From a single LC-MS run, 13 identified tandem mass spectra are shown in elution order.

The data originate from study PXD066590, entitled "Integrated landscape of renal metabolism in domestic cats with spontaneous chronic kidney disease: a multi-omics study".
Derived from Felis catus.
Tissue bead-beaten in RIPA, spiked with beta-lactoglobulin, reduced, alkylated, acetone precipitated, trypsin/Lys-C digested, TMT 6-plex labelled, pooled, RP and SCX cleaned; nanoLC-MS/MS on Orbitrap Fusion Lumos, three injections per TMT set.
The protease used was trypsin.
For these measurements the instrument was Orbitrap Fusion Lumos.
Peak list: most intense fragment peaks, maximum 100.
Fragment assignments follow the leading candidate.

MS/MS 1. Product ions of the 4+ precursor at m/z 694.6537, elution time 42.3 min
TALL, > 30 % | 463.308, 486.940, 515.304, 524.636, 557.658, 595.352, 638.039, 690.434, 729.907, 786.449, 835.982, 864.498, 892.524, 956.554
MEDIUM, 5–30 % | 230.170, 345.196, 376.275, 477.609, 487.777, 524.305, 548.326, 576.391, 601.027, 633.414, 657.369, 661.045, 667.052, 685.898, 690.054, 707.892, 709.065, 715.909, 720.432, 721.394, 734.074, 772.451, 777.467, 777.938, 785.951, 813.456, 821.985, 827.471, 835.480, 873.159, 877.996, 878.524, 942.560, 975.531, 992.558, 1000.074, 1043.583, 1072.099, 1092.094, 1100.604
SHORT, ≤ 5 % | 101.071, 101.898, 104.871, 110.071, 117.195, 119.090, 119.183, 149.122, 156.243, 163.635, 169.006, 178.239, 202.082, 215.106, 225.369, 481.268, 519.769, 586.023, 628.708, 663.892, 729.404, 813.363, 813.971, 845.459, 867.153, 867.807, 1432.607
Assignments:
m/z 376.275: y1 +K[TMT6plex]
m/z 463.308: y2 +S
m/z 576.391: y3 +L
m/z 633.414: y4 +G
m/z 690.434: y5 +G
m/z 777.467: y6 +S
m/z 864.498: y7 +S
m/z 992.558: y8 +Q
m/z 345.196: b1 +[TMT6plex]-D
m/z 729.907: b9++
m/z 486.940: b9+++
m/z 786.449: b10++ +I
m/z 524.636: b10+++
m/z 835.982: b11++ +V
m/z 557.658: b11+++
m/z 892.524: b12++ +I
m/z 595.352: b12+++
m/z 956.554: b13++ +Q
m/z 638.039: b13+++
m/z 1000.074: b14++ +S
m/z 667.052: b14+++
m/z 1043.583: b15++ +S
m/z 1072.099: b16++ +G
m/z 1100.604: b17++ +G
m/z 734.074: b17+++
m/z 975.531: y8-NH3
m/z 487.777: y8-H2O++
m/z 657.369: b8-NH3++
m/z 721.394: b9-NH3++
m/z 777.938: b10-NH3++
m/z 827.471: b11-NH3++
m/z 1092.094: b17-NH3++
m/z 202.082: internal SGG
m/z 101.071: imm Q
m/z 230.170: whole tag
Match: [TMT6plex]-DK[TMT6plex]GTGREQQIVIQSSGGLSK[TMT6plex] (confident)
Modifications: a TMT 6/10/11-plex tag on the N-terminus, a TMT 6/10/11-plex tag on K2 and a TMT 6/10/11-plex tag on K20 | Cleavages seen: 12 of 19 | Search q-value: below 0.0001 | Source protein: Stress-70 protein, mitochondrial (HSPA9, A0ABI7Z9Y6)

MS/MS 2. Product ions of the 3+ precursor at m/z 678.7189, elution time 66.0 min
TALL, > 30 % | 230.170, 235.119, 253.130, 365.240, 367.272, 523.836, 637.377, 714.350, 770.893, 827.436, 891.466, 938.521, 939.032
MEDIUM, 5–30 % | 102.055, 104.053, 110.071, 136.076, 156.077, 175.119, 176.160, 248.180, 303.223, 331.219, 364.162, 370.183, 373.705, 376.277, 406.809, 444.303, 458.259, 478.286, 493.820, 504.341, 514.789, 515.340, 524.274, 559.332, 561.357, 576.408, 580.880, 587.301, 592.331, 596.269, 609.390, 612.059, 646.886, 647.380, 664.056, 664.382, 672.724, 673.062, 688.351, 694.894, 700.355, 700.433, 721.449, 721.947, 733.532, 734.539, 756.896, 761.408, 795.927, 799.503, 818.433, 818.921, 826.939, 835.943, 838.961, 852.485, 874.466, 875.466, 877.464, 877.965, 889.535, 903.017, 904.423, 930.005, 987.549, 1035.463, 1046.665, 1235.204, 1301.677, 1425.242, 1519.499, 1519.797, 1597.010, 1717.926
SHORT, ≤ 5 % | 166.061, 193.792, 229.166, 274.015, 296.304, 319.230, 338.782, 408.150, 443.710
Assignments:
m/z 376.277: y1 +K[TMT6plex]
m/z 504.341: y2 +Q
m/z 561.357: y3 +G
m/z 493.820: y7++
m/z 637.377: y10++ +GTE
m/z 694.894: y11++ +D
m/z 795.927: y13++ +AM
m/z 331.219: b1 +[TMT6plex]-T
m/z 444.303: b2 +I
m/z 515.340: b3 +A
m/z 761.408: b5 +MD
m/z 818.433: b6 +G
m/z 700.433: y4-NH3
m/z 799.503: y5-NH3
m/z 303.223: a1
m/z 102.055: imm E
m/z 104.053: imm M
m/z 230.170: whole tag
Match: [TMT6plex]-TIAMDGTEGLVRGQK[TMT6plex] (confident)
Modifications: a TMT 6/10/11-plex tag on the N-terminus and a TMT 6/10/11-plex tag on K15 | Cleavages seen: 10 of 14 | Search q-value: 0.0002

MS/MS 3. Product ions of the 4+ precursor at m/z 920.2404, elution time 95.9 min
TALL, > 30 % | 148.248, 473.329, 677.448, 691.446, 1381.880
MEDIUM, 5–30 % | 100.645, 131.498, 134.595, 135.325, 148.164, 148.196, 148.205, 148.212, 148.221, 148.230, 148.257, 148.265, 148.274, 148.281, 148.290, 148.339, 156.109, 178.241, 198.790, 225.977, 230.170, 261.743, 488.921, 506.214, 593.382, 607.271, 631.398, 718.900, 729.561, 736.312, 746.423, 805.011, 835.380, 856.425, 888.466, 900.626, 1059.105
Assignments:
m/z 473.329: y2 +PK[TMT6plex]
m/z 631.398: y4 +GT
m/z 746.423: y5 +D
m/z 900.626: b4
m/z 593.382: b7++ +PST
m/z 1381.880: b9 +PV
m/z 691.446: b9++
m/z 1059.105: b16++
m/z 607.271: internal PPPEGE
m/z 230.170: whole tag
Match: [TMT6plex]-SILK[TMT6plex]PSTPVPPPEGEEVGEGSEEQDGTPK[TMT6plex] (probable)
Modifications: a TMT 6/10/11-plex tag on the N-terminus, a TMT 6/10/11-plex tag on K4 and a TMT 6/10/11-plex tag on K29 | Cleavages seen: 7 of 28 | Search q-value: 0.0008 | Source protein: Tight junction protein 2 (TJP2, A0ABI7ZKL8)

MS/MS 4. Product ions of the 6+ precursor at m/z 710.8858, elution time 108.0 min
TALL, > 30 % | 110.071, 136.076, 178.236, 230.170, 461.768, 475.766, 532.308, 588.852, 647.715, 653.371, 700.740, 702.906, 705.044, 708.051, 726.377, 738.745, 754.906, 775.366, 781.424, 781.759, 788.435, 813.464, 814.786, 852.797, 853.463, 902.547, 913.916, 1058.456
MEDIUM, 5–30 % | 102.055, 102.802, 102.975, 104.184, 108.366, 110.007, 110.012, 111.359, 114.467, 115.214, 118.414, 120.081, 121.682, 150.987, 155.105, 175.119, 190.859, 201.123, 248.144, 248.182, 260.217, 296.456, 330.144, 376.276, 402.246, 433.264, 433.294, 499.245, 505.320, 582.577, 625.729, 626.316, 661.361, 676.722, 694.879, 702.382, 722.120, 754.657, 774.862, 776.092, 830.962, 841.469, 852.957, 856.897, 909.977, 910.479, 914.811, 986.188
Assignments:
m/z 175.119: y1 +R
m/z 902.547: y13++
m/z 647.715: y14+++ +H
m/z 676.722: y15+++ +S
m/z 738.745: y17+++ +DA
m/z 781.759: y18+++ +E
m/z 814.786: y19+++ +V
m/z 852.797: y20+++ +N
m/z 914.811: y22+++ +GE
m/z 813.464: b7
m/z 475.766: b8++ +H
m/z 532.308: b9++ +L
m/z 588.852: b10++ +I
m/z 653.371: b11++ +E
m/z 702.906: b12++ +V
m/z 788.435: b14++ +NG
m/z 852.957: b15++ +E
m/z 909.977: b16++ +N
m/z 708.051: parent-NH3^6
m/z 102.055: imm E
m/z 110.071: imm H
m/z 230.170: whole tag
m/z 853.463: b15++ M+1
m/z 910.479: b16++ M+1
Match: [TMT6plex]-AGVLAGDHLIEVNGENVEDASHEEVVAK[TMT6plex]VK[TMT6plex]SSGGR (probable)
Modifications: a TMT 6/10/11-plex tag on the N-terminus, a TMT 6/10/11-plex tag on K28 and a TMT 6/10/11-plex tag on K30 | Cleavages seen: 16 of 34 | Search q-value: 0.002 | Source protein: PDZ domain-containing protein (PDZK1, A0ABI7ZKX1)

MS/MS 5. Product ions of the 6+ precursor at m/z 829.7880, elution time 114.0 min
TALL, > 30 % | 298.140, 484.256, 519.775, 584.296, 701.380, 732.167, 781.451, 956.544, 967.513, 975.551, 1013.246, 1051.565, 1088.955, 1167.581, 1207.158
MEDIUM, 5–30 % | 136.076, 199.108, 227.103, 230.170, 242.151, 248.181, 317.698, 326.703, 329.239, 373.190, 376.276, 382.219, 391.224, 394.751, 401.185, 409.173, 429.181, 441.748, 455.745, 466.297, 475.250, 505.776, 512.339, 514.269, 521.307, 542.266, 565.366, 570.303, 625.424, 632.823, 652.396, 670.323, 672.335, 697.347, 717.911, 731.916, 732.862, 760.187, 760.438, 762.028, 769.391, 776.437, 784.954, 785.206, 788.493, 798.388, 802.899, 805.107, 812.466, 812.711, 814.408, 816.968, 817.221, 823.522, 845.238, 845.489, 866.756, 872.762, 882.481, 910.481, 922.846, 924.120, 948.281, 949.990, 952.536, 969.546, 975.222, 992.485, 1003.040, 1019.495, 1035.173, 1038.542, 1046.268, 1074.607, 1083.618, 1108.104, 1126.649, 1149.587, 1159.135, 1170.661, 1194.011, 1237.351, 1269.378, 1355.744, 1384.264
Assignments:
m/z 376.276: y1 +K[TMT6plex]
m/z 788.493: y5
m/z 394.751: y5++
m/z 521.307: y10+++
m/z 1003.040: y15++
m/z 1051.565: y16++ +P
m/z 701.380: y16+++
m/z 1108.104: y17++ +L
m/z 1207.158: y19++ +PT
m/z 805.107: y19+++
m/z 956.544: y21+++ +PK[TMT6plex]
m/z 975.551: y22+++ +G
m/z 1013.246: y23+++ +L
m/z 1046.268: y24+++ +V
m/z 1088.955: y25+++ +Q
m/z 1126.649: y26+++ +L
m/z 1194.011: y28+++ +AM
m/z 1269.378: y30+++ +PE
m/z 329.239: b1 +[TMT6plex]-V
m/z 466.297: b2 +H
m/z 565.366: b3 +V
m/z 652.396: b4 +S
m/z 326.703: b4++
m/z 391.224: b5++ +E
m/z 910.481: b6 +E
m/z 455.745: b6++
m/z 967.513: b7 +G
m/z 484.256: b7++
m/z 1038.542: b8 +A
m/z 519.775: b8++
m/z 1167.581: b9 +E
m/z 584.296: b9++
m/z 632.823: b10++ +P
m/z 697.347: b11++ +E
m/z 732.862: b12++ +A
m/z 798.388: b13++ +M
m/z 317.698: b4-H2O++
m/z 382.219: b5-H2O++
m/z 475.250: b7-H2O++
m/z 199.108: internal PT
m/z 227.103: internal EP
m/z 242.151: internal LQ
m/z 298.140: internal AEP
m/z 373.190: internal MLQ
m/z 429.181: internal PEAM
m/z 512.339: internal GPK[TMT6plex]
m/z 542.266: internal PEAML
m/z 625.424: internal LGPK[TMT6plex]
m/z 670.323: internal PEAMLQ
m/z 230.170: whole tag
Match: [TMT6plex]-VHVSEEGAEPEAMLQVLGPK[TMT6plex]PTLPAGAEDTAK[TMT6plex]EDAANRK[TMT6plex] at M+1 (probable)
Modifications: a TMT 6/10/11-plex tag on the N-terminus, a TMT 6/10/11-plex tag on K20, a TMT 6/10/11-plex tag on K32 and a TMT 6/10/11-plex tag on K39 | Cleavages seen: 25 of 38

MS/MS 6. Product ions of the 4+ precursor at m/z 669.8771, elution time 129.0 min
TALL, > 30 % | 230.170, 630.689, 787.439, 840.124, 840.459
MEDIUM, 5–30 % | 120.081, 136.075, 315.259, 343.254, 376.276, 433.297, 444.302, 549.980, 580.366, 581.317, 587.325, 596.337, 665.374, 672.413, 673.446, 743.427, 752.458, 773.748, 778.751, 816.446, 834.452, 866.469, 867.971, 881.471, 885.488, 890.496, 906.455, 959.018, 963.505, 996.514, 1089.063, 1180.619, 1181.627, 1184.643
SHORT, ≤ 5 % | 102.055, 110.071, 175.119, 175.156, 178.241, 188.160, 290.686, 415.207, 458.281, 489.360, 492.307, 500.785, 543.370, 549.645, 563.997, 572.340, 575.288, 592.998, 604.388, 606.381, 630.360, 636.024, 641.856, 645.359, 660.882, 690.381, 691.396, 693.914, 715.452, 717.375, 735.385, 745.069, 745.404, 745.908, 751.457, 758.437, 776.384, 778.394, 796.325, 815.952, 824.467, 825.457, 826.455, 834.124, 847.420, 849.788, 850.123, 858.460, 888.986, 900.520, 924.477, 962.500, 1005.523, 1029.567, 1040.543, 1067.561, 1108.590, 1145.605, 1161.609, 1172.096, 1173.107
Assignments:
m/z 376.276: y1 +K[TMT6plex]
m/z 433.297: y2 +G
m/z 580.366: y3 +F
m/z 290.686: y3++
m/z 743.427: y4 +Y
m/z 890.496: y5 +F
m/z 1005.523: y6 +D
m/z 581.317: y7++ +R
m/z 824.467: y9++ +K[TMT6plex]E
m/z 549.980: y9+++
m/z 888.986: y10++ +E
m/z 592.998: y10+++
m/z 630.689: y11+++ +L
m/z 1067.561: y13++ +ED
m/z 745.069: y14+++ +V
m/z 778.751: y15+++ +T
m/z 343.254: b1 +[TMT6plex]-L
m/z 444.302: b2 +T
m/z 543.370: b3 +V
m/z 672.413: b4 +E
m/z 787.439: b5 +D
m/z 900.520: b6 +L
m/z 1029.567: b7 +E
m/z 693.914: b8++ +K[TMT6plex]
m/z 758.437: b9++ +E
m/z 596.337: b11+++ +RD
m/z 645.359: b12+++ +F
m/z 815.952: y9-NH3++
m/z 1108.590: y14-NH3++
m/z 885.488: b11-NH3++
m/z 959.018: b12-NH3++
m/z 315.259: a1
m/z 665.374: parent-H2O++++
m/z 102.055: imm E
m/z 120.081: imm F
m/z 136.075: imm Y
m/z 230.170: whole tag
m/z 745.404: y14+++ M+1
Match: [TMT6plex]-LTVEDLEK[TMT6plex]ERDFYFGK[TMT6plex] (confident)
Modifications: a TMT 6/10/11-plex tag on the N-terminus, a TMT 6/10/11-plex tag on K8 and a TMT 6/10/11-plex tag on K16 | Cleavages seen: 15 of 15 | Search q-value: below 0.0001 | Source protein: End-binding protein 1 (MAPRE1, A0ABI7ZAR0)

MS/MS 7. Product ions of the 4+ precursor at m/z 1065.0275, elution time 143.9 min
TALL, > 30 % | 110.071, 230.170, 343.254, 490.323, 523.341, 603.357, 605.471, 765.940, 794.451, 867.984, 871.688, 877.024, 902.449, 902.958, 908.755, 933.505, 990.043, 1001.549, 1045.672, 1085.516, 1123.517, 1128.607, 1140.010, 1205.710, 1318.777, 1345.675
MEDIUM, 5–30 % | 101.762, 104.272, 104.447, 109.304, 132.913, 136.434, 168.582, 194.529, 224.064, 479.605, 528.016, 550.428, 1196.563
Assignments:
m/z 1045.672: y6
m/z 523.341: y6++
m/z 1205.710: y7 +C[Carbamidomethyl]
m/z 603.357: y7++
m/z 765.940: y10++ +PDI
m/z 794.451: y11++ +G
m/z 867.984: y12++ +F
m/z 933.505: y13++ +M
m/z 990.043: y14++ +I
m/z 1128.607: y16++ +YN
m/z 343.254: b1 +[TMT6plex]-L
m/z 490.323: b2 +F
m/z 1001.549: b7
m/z 1345.675: b10 +QTD
m/z 1140.010: b18++
m/z 1196.563: b19++ +I
m/z 110.071: imm H
m/z 230.170: whole tag
Match: [TMT6plex]-LFPEGLDQTDMHGDSEYNIMFGPDIC[Carbamidomethyl]GPGTK[TMT6plex]K[TMT6plex] (probable)
Modifications: a TMT 6/10/11-plex tag on the N-terminus, carbamidomethylation on C26, a TMT 6/10/11-plex tag on K31 and a TMT 6/10/11-plex tag on K32 | Cleavages seen: 12 of 31 | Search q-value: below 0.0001 | Source protein: Calreticulin (CALR, A0ABI8ARZ6)

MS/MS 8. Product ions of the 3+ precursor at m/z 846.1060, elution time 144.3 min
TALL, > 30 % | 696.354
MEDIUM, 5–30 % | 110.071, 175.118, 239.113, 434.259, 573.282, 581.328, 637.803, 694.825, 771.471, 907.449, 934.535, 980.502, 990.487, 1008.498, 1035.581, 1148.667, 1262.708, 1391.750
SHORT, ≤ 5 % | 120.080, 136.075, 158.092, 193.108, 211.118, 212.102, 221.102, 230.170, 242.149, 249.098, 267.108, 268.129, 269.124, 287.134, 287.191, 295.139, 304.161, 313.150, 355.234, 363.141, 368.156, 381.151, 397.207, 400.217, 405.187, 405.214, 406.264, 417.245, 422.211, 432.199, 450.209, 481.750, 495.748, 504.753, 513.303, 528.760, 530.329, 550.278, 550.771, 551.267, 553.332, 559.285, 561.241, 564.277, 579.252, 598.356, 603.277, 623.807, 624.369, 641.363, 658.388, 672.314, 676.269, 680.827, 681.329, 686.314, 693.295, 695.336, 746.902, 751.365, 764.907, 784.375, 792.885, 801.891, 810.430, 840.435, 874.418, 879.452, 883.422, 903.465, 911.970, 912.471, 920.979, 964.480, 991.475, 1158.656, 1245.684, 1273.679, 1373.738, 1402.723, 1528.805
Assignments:
m/z 175.118: y1 +R
m/z 304.161: y2 +E
m/z 417.245: y3 +L
m/z 530.329: y4 +L
m/z 658.388: y5 +Q
m/z 771.471: y6 +L
m/z 934.535: y7 +Y
m/z 1035.581: y8 +T
m/z 1148.667: y9 +L
m/z 1262.708: y10 +N
m/z 1391.750: y11 +E
m/z 1528.805: y12 +H
m/z 764.907: y12++
m/z 920.979: y15++ +PNT
m/z 287.191: b1 +[TMT6plex]-G
m/z 434.259: b2 +F
m/z 581.328: b3 +F
m/z 696.354: b4 +D
m/z 907.449: b6 +PN
m/z 1008.498: b7 +T
m/z 573.282: b8++ +H
m/z 637.803: b9++ +E
m/z 694.825: b10++ +N
m/z 751.365: b11++ +L
m/z 801.891: b12++ +T
m/z 883.422: b13++ +Y
m/z 158.092: y1-NH3
m/z 287.134: y2-NH3
m/z 400.217: y3-NH3
m/z 513.303: y4-NH3
m/z 641.363: y5-NH3
m/z 1245.684: y10-NH3
m/z 1373.738: y11-H2O
m/z 911.970: y15-H2O++
m/z 912.471: y15-NH3++
m/z 990.487: b7-H2O
m/z 991.475: b7-NH3
m/z 564.277: b8-H2O++
m/z 686.314: b10-NH3++
m/z 792.885: b12-H2O++
m/z 874.418: b13-H2O++
m/z 406.264: a2
m/z 553.332: a3
m/z 879.452: a6
m/z 980.502: a7
m/z 840.435: parent-NH3+++
m/z 211.118: internal TH-CO
m/z 212.102: internal PN
m/z 221.102: internal TH-H2O
m/z 239.113: internal TH
m/z 242.149: internal LQ
m/z 249.098: internal HE-H2O
m/z 267.108: internal HE
m/z 295.139: internal PNT-H2O
m/z 313.150: internal PNT
m/z 355.234: internal LQL
m/z 363.141: internal HEN-H2O
m/z 368.156: internal THE
m/z 381.151: internal HEN
m/z 405.214: internal YLQ
m/z 450.209: internal PNTH
m/z 579.252: internal PNTHE
m/z 693.295: internal PNTHEN
m/z 110.071: imm H
m/z 120.080: imm F
m/z 136.075: imm Y
m/z 230.170: whole tag
Match: [TMT6plex]-GFFDPNTHENLTYLQLLER (confident)
Modifications: a TMT 6/10/11-plex tag on the N-terminus | Cleavages seen: 17 of 18 | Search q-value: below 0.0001

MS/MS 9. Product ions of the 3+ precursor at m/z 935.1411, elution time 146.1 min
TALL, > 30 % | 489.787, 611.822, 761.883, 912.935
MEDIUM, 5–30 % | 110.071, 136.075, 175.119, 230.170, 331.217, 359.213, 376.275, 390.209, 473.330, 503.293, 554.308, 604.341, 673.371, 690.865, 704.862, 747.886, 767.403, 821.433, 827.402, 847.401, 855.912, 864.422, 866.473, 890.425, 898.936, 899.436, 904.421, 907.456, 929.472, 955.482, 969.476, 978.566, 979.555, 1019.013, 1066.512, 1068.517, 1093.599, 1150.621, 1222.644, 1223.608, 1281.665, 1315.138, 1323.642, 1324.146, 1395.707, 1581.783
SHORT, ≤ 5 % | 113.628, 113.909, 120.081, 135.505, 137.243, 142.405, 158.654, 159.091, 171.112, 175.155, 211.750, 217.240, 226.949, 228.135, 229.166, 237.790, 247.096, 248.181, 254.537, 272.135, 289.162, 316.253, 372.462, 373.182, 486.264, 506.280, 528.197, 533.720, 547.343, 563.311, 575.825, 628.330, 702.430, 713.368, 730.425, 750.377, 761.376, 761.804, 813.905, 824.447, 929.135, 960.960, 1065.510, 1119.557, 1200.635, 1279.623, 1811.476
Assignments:
m/z 175.119: y1 +R
m/z 289.162: y2 +N
m/z 390.209: y3 +T
m/z 503.293: y4 +L
m/z 604.341: y5 +T
m/z 767.403: y6 +Y
m/z 866.473: y7 +V
m/z 979.555: y8 +I
m/z 1093.599: y9 +N
m/z 1150.621: y10 +G
m/z 1281.665: y11 +M
m/z 1395.707: y12 +N
m/z 1581.783: y13 +W
m/z 359.213: b1 +[TMT6plex]-E
m/z 506.280: b2 +F
m/z 978.566: b4 +K[TMT6plex]D
m/z 489.787: b4++
m/z 554.308: b5++ +E
m/z 1222.644: b6 +D
m/z 611.822: b6++
m/z 704.862: b7++ +W
m/z 761.883: b8++ +N
m/z 827.402: b9++ +M
m/z 855.912: b10++ +G
m/z 912.935: b11++ +N
m/z 969.476: b12++ +I
m/z 1019.013: b13++ +V
m/z 272.135: y2-NH3
m/z 373.182: y3-NH3
m/z 486.264: y4-NH3
m/z 750.377: y6-NH3
m/z 847.401: b10-NH3++
m/z 904.421: b11-NH3++
m/z 960.960: b12-NH3++
m/z 331.217: a1
m/z 929.135: parent-H2O+++
m/z 929.472: parent-NH3+++
m/z 228.135: internal NI
m/z 120.081: imm F
m/z 136.075: imm Y
m/z 159.091: imm W
m/z 230.170: whole tag
Match: [TMT6plex]-EFK[TMT6plex]DEDWNMGNIVYTLTNR (confident)
Modifications: a TMT 6/10/11-plex tag on the N-terminus and a TMT 6/10/11-plex tag on K3 | Cleavages seen: 17 of 18 | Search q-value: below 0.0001 | Source protein: 1,4-alpha-glucan-branching enzyme (GBE1, Q6T308)

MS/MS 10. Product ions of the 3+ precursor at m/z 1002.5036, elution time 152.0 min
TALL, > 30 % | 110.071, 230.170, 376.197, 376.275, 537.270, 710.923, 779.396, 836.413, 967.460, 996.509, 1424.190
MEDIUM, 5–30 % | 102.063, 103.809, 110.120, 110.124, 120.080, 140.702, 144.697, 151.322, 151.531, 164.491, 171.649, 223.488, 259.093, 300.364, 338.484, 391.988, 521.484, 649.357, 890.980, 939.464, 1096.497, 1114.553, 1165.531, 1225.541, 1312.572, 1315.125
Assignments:
m/z 376.275: y1 +K[TMT6plex]
m/z 710.923: y10++
m/z 890.980: y14++
m/z 1315.125: y21++
m/z 537.270: b2 +[TMT6plex]-FC[Carbamidomethyl]
m/z 779.396: b4 +LE
m/z 836.413: b5 +G
m/z 967.460: b6 +M
m/z 1096.497: b7 +E
m/z 1225.541: b8 +E
m/z 1312.572: b9 +S
m/z 939.464: a6
m/z 996.509: parent-H2O+++
m/z 259.093: internal EE
m/z 120.080: imm F
m/z 230.170: whole tag
Match: [TMT6plex]-FC[Carbamidomethyl]LEGMEESGSEGLEELIFSRK[TMT6plex] (probable)
Modifications: a TMT 6/10/11-plex tag on the N-terminus, carbamidomethylation on C2 and a TMT 6/10/11-plex tag on K22 | Cleavages seen: 10 of 21 | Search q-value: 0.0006 | Source protein: Cytosolic non-specific dipeptidase (CNDP2, A0ABI7X4T6)

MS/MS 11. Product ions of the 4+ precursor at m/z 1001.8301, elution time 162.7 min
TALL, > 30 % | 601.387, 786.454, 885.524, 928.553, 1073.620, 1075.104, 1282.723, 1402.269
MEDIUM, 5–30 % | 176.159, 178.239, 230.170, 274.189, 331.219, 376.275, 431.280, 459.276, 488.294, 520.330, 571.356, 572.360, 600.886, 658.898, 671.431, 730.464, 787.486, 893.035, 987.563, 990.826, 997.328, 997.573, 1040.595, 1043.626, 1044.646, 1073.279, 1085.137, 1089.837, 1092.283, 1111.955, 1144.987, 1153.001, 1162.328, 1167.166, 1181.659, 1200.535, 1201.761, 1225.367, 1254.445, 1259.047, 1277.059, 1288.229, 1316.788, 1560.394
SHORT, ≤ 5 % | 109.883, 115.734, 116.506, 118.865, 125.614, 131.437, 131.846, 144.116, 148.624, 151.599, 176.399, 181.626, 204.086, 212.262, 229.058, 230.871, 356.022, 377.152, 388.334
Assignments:
m/z 376.275: y1 +K[TMT6plex]
m/z 520.330: y3 +GS
m/z 730.464: y5 +PI
m/z 787.486: y6 +G
m/z 1201.761: y8 +GK[TMT6plex]
m/z 601.387: y8++
m/z 1316.788: y9 +D
m/z 658.898: y9++
m/z 893.035: y14++
m/z 928.553: y15++ +A
m/z 1085.137: y18++ +VVD
m/z 1560.394: y27++
m/z 1040.595: y27+++
m/z 1073.620: y28+++ +V
m/z 1111.955: y29+++ +D
m/z 1144.987: y30+++ +V
m/z 1225.367: y33+++ +GAI
m/z 331.219: b1 +[TMT6plex]-T
m/z 459.276: b3 +GA
m/z 572.360: b4 +I
m/z 671.431: b5 +V
m/z 786.454: b6 +D
m/z 885.524: b7 +V
m/z 1075.104: b19++
m/z 1167.166: b21++ +AL
m/z 1402.269: b26++
m/z 1073.279: b28+++ +GK[TMT6plex]
m/z 1092.283: b29+++ +G
m/z 1162.328: b31+++ +PI
m/z 431.280: a3
m/z 997.328: parent-H2O++++
m/z 997.573: parent-NH3++++
m/z 230.170: whole tag
Match: [TMT6plex]-TGAIVDVPVGEELLGRVVDALGNAIDGK[TMT6plex]GPIGSK[TMT6plex] (confident)
Modifications: a TMT 6/10/11-plex tag on the N-terminus, a TMT 6/10/11-plex tag on K28 and a TMT 6/10/11-plex tag on K34 | Cleavages seen: 16 of 33 | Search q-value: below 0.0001 | Source protein: ATP synthase subunit alpha (ATP5F1A, A0ABI7YD11)

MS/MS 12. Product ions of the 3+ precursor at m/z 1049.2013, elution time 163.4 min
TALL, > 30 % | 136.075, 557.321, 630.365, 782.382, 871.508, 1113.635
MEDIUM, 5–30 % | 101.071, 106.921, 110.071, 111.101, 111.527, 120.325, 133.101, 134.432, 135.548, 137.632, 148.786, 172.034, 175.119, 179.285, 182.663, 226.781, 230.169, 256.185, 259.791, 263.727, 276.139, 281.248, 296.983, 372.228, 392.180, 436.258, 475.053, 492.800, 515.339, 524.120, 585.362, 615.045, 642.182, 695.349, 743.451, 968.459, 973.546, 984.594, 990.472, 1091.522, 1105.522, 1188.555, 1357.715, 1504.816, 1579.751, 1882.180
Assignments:
m/z 175.119: y1 +R
m/z 782.382: y6
m/z 968.459: y7 +W
m/z 1105.522: y8 +H
m/z 515.339: b3 +[TMT6plex]-TLA
m/z 630.365: b4 +D
m/z 743.451: b5 +L
m/z 871.508: b6 +Q
m/z 984.594: b7 +L
m/z 1113.635: b8 +E
m/z 1504.816: b11 +YLD
m/z 1188.555: y9-CH4SO
m/z 392.180: internal YLD
m/z 101.071: imm Q
m/z 110.071: imm H
m/z 136.075: imm Y
m/z 230.169: whole tag
Match: [TMT6plex]-TLADLQLEYLDLYLM[Oxidation]HWPYAFER (confident)
Modifications: a TMT 6/10/11-plex tag on the N-terminus and oxidation on M15 | Cleavages seen: 11 of 22 | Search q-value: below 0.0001 | Source protein: Aldo-keto reductase family 1 member A1 (AKR1A1, A0ABI8A098)

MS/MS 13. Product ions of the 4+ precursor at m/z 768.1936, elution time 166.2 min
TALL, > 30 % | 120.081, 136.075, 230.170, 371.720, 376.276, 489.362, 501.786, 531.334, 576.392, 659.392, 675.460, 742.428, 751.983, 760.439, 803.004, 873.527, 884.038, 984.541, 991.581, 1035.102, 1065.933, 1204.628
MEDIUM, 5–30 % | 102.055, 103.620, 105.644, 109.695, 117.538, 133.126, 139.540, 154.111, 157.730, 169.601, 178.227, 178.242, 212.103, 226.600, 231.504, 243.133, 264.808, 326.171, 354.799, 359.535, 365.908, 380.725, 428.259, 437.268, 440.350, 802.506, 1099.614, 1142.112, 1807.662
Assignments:
m/z 376.276: y1 +K[TMT6plex]
m/z 489.362: y2 +L
m/z 576.392: y3 +S
m/z 675.460: y4 +V
m/z 751.983: y9++
m/z 802.506: y10++ +T
m/z 884.038: y11++ +Y
m/z 531.334: b3 +[TMT6plex]-STL
m/z 659.392: b4 +Q
m/z 760.439: b5 +T
m/z 873.527: b6 +L
m/z 1204.628: b9 +ESD
m/z 742.428: b5-H2O
m/z 243.133: internal LE
m/z 102.055: imm E
m/z 136.075: imm Y
m/z 230.170: whole tag
Match: [TMT6plex]-STLQTLESDVYTEVK[TMT6plex]ELVSLK[TMT6plex] (confident)
Modifications: a TMT 6/10/11-plex tag on the N-terminus, a TMT 6/10/11-plex tag on K15 and a TMT 6/10/11-plex tag on K21 | Cleavages seen: 12 of 20 | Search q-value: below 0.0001 | Source protein: Cytoskeleton associated protein 4 (CKAP4, A0ABI7ZVG0)